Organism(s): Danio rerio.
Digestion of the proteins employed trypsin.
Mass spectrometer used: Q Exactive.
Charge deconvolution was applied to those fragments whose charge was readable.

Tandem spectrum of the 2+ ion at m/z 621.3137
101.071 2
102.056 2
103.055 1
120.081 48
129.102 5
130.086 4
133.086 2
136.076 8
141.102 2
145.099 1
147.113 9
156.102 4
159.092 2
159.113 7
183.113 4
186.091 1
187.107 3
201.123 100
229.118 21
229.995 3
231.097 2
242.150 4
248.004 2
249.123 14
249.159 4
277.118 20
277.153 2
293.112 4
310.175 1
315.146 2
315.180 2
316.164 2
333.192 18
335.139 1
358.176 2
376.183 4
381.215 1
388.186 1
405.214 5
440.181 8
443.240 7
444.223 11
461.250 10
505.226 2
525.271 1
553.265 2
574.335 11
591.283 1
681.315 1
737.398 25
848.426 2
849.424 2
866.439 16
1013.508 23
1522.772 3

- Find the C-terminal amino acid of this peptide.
  It is lysine (K).

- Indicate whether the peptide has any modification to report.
  No.

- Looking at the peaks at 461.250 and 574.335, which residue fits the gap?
  Gap 113.085: leucine or isoleucine (L/I), residue mass 113.084.

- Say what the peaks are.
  {"101.07": "imm(Q)", "102.06": "imm(E)", "120.08": "imm(F)", "129.10": "y1-18", "130.09": "y1-17", "136.08": "imm(Y)", "147.11": "y1", "159.09": "imm(W)", "201.12": "a2", "229.12": "b2", "242.15": "int. IQ", "249.12": "int. FE-28", "249.16": "int. YI-28", "277.12": "int. FE", "277.15": "int. YI", "293.11": "int. EY", "315.15": "int. QW", "315.18": "y2-18", "316.16": "y2-17", "333.19": "y2", "358.18": "b3-18", "376.18": "b3", "405.21": "int. YIQ", "440.18": "int. FEY", "443.24": "y3-18", "444.22": "y3-17", "461.25": "y3", "505.23": "b4", "553.27": "int. IFEY", "574.34": "y4", "737.40": "y5", "848.43": "y6-18", "849.42": "y6-18 isotope", "866.44": "y6", "1013.51": "y7"}

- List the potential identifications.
  DIFEYIQWK (99%)

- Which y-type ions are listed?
  y1, y2, y3, y4, y5, y6 and y7.

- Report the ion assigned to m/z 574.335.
  Identity of m/z 574.335: y4 - the last 4 residues (IQWK), charge 1+.